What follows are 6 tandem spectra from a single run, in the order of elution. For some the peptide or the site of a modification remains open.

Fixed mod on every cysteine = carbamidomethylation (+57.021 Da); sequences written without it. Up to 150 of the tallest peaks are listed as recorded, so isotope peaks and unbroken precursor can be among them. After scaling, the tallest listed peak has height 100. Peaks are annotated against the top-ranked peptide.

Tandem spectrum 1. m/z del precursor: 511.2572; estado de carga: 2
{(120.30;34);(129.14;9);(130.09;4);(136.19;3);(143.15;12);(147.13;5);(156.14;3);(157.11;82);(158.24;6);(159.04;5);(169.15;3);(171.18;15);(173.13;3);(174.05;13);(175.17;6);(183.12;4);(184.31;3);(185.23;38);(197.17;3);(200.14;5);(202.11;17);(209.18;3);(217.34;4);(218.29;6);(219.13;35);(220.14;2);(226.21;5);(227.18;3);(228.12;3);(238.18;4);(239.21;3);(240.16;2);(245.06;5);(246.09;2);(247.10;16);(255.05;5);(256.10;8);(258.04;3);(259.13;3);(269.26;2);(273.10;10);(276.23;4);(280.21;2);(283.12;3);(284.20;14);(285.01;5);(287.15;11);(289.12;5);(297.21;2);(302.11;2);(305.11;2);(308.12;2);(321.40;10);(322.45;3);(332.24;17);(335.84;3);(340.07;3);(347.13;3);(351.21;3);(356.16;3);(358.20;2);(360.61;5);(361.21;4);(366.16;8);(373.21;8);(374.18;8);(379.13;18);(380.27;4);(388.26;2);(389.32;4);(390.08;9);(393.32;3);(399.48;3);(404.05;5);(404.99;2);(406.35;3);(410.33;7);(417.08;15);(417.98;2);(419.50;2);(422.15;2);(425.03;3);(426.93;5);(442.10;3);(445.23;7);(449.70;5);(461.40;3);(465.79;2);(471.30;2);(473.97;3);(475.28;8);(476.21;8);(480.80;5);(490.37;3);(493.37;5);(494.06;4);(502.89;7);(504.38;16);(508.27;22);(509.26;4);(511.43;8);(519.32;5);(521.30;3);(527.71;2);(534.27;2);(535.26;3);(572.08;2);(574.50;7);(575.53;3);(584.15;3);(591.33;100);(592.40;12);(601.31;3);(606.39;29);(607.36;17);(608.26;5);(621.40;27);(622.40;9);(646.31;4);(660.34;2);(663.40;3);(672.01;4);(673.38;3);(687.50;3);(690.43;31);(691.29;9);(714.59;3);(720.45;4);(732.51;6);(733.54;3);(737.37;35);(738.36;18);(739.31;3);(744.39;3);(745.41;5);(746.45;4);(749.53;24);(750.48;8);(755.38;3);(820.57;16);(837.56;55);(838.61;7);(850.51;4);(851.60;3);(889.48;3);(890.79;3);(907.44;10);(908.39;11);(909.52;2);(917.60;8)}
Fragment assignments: y3 +GFR at 379.13, y4 +E at 508.27, y5 +L at 621.40, y6 +Q at 749.53, y7 +A at 820.57, y8 +S at 907.44, b2 +NS at 202.11, b3 +A at 273.10, y1-18 at 157.11, b2-17 at 185.23, b3-17 at 256.10, a2 at 174.05, Imm-F at 120.30, y3 13C at 380.27, y4 13C at 509.26, y5 13C at 622.40, y6 13C at 750.48
Proposed sequence: NSAQLEGFR (confident)

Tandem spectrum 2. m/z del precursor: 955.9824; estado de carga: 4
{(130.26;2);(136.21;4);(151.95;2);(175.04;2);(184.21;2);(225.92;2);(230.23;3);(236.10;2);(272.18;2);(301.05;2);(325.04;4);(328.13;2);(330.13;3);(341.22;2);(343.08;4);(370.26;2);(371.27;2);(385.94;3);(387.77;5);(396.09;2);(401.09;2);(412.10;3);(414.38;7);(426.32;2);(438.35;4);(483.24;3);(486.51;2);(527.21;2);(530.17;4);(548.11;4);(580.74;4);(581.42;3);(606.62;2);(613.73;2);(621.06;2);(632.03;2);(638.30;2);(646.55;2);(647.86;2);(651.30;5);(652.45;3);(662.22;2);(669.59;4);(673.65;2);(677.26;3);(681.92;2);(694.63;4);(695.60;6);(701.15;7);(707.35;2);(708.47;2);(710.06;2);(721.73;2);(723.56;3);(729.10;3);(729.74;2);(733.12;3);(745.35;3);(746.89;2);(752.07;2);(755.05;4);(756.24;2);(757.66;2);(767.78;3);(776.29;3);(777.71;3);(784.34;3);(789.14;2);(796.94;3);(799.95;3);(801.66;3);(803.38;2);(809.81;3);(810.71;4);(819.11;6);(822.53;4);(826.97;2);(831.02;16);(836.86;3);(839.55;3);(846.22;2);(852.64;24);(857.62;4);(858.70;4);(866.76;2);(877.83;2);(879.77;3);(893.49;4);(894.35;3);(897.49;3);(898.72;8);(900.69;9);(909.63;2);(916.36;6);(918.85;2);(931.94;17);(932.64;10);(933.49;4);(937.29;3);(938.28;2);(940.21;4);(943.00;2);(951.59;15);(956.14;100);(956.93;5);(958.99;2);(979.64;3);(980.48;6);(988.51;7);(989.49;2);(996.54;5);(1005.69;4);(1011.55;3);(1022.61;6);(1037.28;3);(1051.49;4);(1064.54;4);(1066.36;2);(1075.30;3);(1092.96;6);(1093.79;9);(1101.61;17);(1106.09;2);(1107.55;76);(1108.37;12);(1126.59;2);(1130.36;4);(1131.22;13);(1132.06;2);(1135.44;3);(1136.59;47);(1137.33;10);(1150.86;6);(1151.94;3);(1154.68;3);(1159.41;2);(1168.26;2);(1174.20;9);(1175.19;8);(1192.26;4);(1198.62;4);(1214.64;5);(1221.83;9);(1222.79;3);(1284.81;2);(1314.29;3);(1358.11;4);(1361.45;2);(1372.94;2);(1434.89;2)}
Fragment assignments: no assignments
Proposed sequence: no peptide assigned

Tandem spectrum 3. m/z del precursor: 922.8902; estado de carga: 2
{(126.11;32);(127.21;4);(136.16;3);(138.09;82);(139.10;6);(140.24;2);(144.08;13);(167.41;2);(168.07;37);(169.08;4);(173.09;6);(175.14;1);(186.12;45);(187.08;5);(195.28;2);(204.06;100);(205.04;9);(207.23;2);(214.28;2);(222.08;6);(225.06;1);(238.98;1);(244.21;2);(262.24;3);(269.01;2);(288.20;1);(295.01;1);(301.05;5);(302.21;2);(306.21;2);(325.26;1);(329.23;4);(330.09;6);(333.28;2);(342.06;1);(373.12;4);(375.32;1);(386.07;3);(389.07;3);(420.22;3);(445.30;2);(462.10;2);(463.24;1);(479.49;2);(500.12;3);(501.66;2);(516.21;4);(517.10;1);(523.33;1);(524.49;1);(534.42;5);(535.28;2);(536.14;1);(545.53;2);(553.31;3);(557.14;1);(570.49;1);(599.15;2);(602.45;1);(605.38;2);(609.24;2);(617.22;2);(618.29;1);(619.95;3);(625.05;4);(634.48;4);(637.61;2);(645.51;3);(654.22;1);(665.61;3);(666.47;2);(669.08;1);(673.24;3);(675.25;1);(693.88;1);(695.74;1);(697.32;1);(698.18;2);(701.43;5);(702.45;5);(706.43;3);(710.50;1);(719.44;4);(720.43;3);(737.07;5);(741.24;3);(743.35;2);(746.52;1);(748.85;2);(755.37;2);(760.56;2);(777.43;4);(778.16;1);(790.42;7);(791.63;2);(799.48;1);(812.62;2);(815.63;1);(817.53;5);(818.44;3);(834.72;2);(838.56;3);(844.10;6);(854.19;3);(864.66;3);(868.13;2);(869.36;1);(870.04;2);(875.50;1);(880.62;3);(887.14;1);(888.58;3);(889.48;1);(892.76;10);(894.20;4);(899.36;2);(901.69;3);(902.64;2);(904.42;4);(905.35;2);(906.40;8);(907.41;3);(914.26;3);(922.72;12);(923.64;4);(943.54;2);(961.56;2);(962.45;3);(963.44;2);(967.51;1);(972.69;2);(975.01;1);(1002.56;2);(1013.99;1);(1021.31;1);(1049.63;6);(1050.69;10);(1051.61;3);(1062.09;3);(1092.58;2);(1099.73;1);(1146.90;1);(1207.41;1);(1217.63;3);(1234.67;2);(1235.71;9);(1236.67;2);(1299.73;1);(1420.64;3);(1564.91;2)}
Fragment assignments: no assignments
Proposed sequence: no confident match

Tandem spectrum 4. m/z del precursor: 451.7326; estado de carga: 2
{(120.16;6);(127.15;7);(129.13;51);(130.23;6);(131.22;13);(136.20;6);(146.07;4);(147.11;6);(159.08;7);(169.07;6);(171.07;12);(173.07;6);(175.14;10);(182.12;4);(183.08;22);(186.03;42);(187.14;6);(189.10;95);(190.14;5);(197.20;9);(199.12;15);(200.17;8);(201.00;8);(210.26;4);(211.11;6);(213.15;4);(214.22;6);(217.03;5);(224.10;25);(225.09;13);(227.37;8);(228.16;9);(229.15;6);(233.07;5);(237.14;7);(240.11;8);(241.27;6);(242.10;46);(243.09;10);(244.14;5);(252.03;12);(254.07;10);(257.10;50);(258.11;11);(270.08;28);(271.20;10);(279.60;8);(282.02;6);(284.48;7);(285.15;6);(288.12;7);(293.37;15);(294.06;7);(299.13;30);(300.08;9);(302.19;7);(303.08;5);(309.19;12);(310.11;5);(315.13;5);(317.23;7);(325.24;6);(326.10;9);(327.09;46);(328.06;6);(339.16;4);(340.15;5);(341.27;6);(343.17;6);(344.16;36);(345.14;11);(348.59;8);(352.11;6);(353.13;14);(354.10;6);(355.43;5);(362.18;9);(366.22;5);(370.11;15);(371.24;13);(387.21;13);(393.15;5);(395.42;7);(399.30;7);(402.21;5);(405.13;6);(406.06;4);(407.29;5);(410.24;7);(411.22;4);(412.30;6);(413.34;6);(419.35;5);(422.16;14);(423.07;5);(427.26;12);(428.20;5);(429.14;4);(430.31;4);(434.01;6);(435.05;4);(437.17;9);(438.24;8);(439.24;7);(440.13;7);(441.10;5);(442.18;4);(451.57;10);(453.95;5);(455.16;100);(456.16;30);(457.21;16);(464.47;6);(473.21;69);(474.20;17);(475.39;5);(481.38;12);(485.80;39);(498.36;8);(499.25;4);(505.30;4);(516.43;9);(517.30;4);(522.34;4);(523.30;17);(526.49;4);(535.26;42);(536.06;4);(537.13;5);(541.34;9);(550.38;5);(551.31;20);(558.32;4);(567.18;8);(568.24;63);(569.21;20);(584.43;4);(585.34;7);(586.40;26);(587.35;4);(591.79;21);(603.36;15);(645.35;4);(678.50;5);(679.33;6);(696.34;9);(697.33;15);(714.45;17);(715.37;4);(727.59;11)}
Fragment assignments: y4 at 430.31, b2 +ES at 217.03, b3 +A at 288.12, b5 +GQ at 473.21, b6 +L at 586.40, b7 +Q at 714.45, y2-18 at 171.07, b2-18 at 199.12, b3-18 at 270.08, b4-18 at 327.09, b5-18 at 455.16, b6-18 at 568.24, b7-18 at 696.34, b7-17 at 697.33, y2 or a2 at 189.10, b5-18 13C at 456.16, b5 13C at 474.20, b6-18 13C at 569.21, b6 13C at 587.35, b7 13C at 715.37
Proposed sequence: ESAGQLQVA (probable)

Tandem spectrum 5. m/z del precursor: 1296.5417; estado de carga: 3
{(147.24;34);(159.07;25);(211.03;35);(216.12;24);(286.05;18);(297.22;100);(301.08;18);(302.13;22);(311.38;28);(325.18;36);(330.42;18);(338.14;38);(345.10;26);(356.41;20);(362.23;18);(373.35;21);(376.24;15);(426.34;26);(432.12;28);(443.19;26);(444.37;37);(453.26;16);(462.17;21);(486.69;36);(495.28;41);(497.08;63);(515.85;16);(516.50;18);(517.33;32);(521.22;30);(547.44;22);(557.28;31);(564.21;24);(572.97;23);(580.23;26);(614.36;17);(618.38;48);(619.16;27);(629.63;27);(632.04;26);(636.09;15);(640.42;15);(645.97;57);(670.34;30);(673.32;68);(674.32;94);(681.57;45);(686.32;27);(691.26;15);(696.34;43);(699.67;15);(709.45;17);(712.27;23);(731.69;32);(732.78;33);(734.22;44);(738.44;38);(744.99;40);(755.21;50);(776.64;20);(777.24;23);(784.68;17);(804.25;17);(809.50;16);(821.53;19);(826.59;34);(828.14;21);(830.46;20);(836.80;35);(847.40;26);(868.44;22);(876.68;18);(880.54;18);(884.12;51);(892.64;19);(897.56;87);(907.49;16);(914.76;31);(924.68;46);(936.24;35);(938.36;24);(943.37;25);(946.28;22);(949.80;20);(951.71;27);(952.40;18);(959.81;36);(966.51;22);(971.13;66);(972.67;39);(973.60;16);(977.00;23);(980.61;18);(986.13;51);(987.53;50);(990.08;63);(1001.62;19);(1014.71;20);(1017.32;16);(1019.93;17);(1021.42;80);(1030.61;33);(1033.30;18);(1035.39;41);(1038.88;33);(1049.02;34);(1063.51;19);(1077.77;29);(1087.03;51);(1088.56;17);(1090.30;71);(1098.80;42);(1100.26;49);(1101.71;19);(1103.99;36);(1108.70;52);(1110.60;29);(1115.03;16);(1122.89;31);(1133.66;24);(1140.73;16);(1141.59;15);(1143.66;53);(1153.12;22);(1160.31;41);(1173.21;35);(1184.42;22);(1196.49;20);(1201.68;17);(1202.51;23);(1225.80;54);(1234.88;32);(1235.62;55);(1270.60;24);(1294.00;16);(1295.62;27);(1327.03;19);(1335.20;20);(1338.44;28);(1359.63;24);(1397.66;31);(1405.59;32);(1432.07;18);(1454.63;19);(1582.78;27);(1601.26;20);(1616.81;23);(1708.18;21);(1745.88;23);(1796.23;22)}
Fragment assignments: no assignments
Proposed sequence: no reliable match

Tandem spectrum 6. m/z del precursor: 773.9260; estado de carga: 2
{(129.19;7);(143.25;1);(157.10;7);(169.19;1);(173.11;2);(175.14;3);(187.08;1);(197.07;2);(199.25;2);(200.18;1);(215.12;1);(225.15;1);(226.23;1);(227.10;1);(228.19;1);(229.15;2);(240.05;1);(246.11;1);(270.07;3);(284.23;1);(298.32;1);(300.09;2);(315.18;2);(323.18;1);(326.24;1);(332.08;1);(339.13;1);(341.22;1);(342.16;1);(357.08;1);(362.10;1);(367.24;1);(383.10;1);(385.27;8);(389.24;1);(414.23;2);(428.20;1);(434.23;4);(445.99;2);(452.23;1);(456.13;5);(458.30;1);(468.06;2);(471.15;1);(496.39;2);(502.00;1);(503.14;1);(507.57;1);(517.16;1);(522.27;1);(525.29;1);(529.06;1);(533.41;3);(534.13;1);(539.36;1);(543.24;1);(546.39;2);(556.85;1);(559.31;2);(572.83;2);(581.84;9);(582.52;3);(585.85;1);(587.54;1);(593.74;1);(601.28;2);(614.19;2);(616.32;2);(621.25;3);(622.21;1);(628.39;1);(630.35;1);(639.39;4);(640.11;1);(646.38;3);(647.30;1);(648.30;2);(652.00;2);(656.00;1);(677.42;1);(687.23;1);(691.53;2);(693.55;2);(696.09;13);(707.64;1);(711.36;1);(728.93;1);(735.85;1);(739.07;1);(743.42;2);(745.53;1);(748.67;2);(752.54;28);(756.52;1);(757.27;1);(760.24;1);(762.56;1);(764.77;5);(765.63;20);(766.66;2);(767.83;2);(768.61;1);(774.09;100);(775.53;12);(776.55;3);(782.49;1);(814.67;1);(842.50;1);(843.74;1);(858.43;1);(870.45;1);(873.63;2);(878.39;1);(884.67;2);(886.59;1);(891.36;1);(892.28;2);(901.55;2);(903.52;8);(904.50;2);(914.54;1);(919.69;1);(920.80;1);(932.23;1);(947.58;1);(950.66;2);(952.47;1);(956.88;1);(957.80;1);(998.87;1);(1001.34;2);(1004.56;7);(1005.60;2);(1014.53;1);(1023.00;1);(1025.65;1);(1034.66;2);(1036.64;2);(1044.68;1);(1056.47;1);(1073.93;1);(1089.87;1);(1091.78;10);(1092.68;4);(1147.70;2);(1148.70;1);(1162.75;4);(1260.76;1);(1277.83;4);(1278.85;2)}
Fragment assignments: y1 +R at 175.14, y3 +PL at 385.27, y4 +A at 456.13, y9 at 1034.66, y11^2+ +RT at 646.38, b2 +[-17.0265]-QS at 199.25, b7 at 782.49, b10 +DPP at 1091.78, b11 +A at 1162.75, b11^2+ at 581.84, y1-18 at 157.10, y2-18 at 270.07, b10 13C at 1092.68
Proposed sequence: [-17.0265]-QSGRTRLDPPAPLR (likely)

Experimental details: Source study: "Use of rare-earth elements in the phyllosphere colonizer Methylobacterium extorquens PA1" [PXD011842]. Source organism: Methylorubrum extorquens PA1. Sample details: strain: PA1; material: bacterial cells. Cleaved with trypsin. Precursors were fragmented using HCD; instrument: Orbitrap Fusion. Fragment m/z values are accurate only to about 0.5.